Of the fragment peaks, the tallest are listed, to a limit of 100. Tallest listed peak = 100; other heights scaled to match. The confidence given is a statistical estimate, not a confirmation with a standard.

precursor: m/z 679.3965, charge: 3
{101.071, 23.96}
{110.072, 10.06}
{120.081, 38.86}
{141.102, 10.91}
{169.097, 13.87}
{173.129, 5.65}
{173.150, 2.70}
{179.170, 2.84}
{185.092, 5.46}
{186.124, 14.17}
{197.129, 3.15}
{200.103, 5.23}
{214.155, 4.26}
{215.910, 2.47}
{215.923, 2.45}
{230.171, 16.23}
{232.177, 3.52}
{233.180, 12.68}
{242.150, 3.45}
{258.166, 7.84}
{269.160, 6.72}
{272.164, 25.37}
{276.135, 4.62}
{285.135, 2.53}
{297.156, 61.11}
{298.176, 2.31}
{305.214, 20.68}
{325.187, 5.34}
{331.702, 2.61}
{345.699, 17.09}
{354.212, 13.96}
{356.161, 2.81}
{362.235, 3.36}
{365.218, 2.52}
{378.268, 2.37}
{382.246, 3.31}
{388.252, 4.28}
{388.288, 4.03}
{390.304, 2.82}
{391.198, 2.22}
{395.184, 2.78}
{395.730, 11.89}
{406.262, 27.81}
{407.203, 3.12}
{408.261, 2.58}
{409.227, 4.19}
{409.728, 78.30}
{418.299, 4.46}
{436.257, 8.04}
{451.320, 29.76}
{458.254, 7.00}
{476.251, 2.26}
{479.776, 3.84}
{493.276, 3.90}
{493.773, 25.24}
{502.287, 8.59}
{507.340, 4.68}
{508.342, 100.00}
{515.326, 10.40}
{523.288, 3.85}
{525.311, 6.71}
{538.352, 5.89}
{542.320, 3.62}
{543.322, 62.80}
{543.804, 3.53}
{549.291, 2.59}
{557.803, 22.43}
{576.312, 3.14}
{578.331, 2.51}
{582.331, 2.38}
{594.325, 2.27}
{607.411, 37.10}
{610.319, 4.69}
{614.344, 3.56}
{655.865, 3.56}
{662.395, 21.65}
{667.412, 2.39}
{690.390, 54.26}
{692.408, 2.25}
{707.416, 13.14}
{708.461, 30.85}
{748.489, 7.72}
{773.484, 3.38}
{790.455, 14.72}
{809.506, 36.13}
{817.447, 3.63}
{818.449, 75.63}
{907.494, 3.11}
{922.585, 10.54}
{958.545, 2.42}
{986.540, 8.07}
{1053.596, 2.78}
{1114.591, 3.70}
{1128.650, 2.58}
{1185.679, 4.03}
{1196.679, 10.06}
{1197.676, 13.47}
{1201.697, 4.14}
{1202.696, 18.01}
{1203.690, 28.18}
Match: (+304.21)-THFQPAQLTTVGK(+304.21) - 0.99
Modifications: a TMTpro tag on the N-terminus and a TMTpro tag on K13 | Chemical formula: C80[13C]14H152N20[15N]4O25 | Mass error: -1.7 ppm | Backbone bonds with an ion: 12 of 12 | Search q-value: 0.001 | Source protein: Adenylosuccinate lyase (ADSL, P30566) | Position in protein: 158-170 | Organism: Homo sapiens | Specificity: one end was not made by the enzyme | Order not shown by the fragments: none
Interpreted peaks: 101.071 = immonium Q, 110.072 = immonium H, 120.081 = immonium F, 141.102 = PA-CO internal, 169.097 = PA internal, 200.103 = AQ internal, 214.155 = QL-CO internal, 242.150 = QL internal, 272.164 = b2++, 276.135 = FQ internal, 285.135 = HF internal, 297.156 = QPA internal, 305.214 = intact tag, 345.699 = b3++, 378.268 = a1, 406.262 = b1, 409.728 = b4++, 451.320 = y1, 458.254 = b5++, 493.773 = b6++, 508.342 = y2, 515.326 = a2, 525.311 = b2-H2O, 543.322 = b2, 549.291 = b7-NH3++, 557.803 = b7++, 607.411 = y3, 614.344 = b8++, 655.865 = b9-H2O++, 662.395 = a3, 690.390 = b3, 708.461 = y4, 790.455 = a4, 809.506 = y5, 818.449 = b4, 922.585 = y6, 958.545 = a6, 986.540 = b6, 1114.591 = b7

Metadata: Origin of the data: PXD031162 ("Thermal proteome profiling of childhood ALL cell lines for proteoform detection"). The material is from Homo sapiens. Enzymatic digestion was performed using trypsin. These are HCD spectra acquired on Q Exactive HF.